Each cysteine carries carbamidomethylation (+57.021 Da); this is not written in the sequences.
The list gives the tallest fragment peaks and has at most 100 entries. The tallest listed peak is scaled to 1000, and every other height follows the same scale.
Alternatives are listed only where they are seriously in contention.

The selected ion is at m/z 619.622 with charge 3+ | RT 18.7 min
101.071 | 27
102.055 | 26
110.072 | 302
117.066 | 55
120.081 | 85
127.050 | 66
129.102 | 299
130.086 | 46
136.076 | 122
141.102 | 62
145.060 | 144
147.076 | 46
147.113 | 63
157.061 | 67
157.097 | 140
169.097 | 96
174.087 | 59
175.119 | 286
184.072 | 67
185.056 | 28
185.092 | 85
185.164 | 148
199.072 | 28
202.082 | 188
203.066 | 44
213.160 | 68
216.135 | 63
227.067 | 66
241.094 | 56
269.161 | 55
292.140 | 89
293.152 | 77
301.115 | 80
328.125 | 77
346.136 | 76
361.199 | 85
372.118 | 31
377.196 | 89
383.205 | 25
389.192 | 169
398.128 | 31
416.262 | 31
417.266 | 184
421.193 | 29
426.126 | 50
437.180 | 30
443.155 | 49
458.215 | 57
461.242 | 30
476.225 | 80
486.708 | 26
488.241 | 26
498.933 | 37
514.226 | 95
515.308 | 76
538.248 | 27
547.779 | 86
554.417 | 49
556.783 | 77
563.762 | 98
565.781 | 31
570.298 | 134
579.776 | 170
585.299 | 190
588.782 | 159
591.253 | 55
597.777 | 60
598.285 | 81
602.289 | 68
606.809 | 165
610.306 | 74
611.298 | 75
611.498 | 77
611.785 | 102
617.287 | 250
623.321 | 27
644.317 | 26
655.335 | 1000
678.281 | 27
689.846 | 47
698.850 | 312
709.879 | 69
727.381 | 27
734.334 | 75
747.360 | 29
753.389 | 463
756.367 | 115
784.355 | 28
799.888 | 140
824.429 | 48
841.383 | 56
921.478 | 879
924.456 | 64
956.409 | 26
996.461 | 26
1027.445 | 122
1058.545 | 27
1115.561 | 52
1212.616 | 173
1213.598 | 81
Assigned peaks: immonium E at 102.055, immonium H at 110.072, a2 at 117.066, b2-H2O at 127.050, internal-PA-CO at 141.102, b2 at 145.060, internal-SP-CO at 157.097, internal-PA at 169.097, internal-SN-CO at 174.087, y1 at 175.119, internal-SN-H2O at 184.072, internal-SD-H2O at 185.056, internal-SP at 185.092, internal-SN at 202.082, internal-SD at 203.066, b3-H2O at 241.094, internal-PGH at 292.140, y5++ at 293.152, b4-H2O at 328.125, b4 at 346.136, y7++ at 377.196, y3-H2O at 383.205, internal-PPGH at 389.192, b5-H2O at 443.155, y9++ at 461.242, y4 at 488.241, y5 at 585.299, y12++ at 606.809, y13++ at 655.335, y14-H2O++ at 689.846, y14++ at 698.850, y15-H2O++ at 747.360, y7 at 753.389, y15++ at 756.367, y16++ at 799.888, y8 at 824.429, y9 at 921.478, y10 at 1058.545, y11 at 1115.561, y12 at 1212.616
Peptide: GSNSDSPPGHPAPAPSPER, probability 99%
Modified residues: none
Chemical formula: C77H117N25O29
Backbone bonds with an ion: 14 of 18
Precursor neutral mass: 1855.844 Da

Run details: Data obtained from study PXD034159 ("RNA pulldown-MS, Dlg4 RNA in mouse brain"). Sample source (organism): Mus musculus. Conditions of this sample: material: brain lysate; extract: RNA pulldown eluate (biotin elution). The protease here was trypsin. Measured on Q Exactive HF.